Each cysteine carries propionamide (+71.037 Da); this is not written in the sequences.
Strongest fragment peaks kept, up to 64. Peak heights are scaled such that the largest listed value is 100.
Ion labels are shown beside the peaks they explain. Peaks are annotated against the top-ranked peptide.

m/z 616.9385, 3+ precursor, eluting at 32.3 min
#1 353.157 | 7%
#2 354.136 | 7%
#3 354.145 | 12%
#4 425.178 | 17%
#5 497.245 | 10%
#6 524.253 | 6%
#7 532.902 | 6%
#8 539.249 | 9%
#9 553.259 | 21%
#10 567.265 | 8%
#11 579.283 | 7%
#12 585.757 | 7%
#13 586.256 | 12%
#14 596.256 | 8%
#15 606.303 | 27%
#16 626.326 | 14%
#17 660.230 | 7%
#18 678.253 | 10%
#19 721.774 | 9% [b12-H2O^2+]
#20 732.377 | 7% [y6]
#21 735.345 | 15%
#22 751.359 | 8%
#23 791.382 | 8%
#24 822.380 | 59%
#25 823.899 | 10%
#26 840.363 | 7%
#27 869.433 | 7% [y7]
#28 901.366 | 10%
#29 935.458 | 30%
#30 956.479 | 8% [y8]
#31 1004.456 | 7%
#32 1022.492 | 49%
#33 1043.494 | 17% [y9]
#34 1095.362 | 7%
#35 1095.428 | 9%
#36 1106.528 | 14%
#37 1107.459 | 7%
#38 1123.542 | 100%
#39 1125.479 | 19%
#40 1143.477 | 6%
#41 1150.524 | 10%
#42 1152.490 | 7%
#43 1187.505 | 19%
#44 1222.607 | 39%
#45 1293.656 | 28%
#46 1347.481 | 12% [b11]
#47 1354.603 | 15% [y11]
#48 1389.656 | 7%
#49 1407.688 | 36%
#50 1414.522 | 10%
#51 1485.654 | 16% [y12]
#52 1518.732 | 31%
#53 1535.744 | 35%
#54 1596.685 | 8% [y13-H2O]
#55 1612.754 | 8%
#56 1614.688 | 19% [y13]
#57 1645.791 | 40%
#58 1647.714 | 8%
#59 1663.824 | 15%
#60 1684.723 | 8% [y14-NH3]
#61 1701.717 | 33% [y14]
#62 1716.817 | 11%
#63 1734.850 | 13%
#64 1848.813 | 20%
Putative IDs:
  FSEMCHSSHDDLEIK - near certain, 99%
Modified residues: only the fixed ones; Elemental formula: C77H117N21O28S2; Monoisotopic mass: 1847.7818 Da; Precursor mass error: +6.4 ppm; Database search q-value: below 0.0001; From protein: Protein EFR3 homolog B (EFR3B, Q9Y2G0); Observed mass: 1847.794 Da; Order not shown by the fragments: C5-H6, L12-K15

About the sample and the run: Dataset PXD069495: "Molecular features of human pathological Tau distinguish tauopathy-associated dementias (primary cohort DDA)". The sample originates from Homo sapiens. Recorded for this sample: material: cerebral cortex; clinical group: chronic traumatic encephalopathy; extract: sarkosyl-insoluble fraction. Digestion enzyme: trypsin. Instrument of acquisition: timsTOF Pro.